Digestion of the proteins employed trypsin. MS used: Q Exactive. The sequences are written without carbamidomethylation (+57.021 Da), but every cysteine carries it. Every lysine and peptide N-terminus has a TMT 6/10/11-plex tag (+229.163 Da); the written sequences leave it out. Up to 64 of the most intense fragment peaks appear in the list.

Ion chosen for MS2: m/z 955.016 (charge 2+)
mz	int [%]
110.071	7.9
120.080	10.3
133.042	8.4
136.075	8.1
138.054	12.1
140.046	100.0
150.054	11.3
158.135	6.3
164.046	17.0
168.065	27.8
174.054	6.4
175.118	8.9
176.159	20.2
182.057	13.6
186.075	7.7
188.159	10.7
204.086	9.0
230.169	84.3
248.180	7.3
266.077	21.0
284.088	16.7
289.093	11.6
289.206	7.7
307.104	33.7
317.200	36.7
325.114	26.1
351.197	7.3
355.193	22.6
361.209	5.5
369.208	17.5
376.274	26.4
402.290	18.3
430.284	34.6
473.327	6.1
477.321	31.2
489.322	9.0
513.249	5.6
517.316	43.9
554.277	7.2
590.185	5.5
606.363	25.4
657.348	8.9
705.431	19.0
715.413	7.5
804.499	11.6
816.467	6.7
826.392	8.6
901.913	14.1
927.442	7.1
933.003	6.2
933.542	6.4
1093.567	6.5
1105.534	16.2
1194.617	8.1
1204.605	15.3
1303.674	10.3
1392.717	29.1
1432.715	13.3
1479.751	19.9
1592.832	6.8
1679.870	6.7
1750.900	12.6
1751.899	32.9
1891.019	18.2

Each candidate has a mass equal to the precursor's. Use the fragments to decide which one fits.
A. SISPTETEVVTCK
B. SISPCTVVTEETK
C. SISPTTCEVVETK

Which one? C, SISPTTCEVVETK.

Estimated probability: 0.99
Explained peaks: 133.042 -> imm C(cam) | 230.169 -> intact tag | 289.206 -> a1 | 317.200 -> b1 | 376.274 -> y1 | 402.290 -> a2 | 430.284 -> b2 | 477.321 -> y2 | 489.322 -> a3 | 517.316 -> b3 | 606.363 -> y3 | 705.431 -> y4 | 715.413 -> b5 | 804.499 -> y5 | 816.467 -> b6 | 933.542 -> y6 | 1093.567 -> y7 | 1105.534 -> b8 | 1194.617 -> y8 | 1204.605 -> b9 | 1303.674 -> b10 | 1392.717 -> y10 | 1432.715 -> b11 | 1479.751 -> y11 | 1592.832 -> y12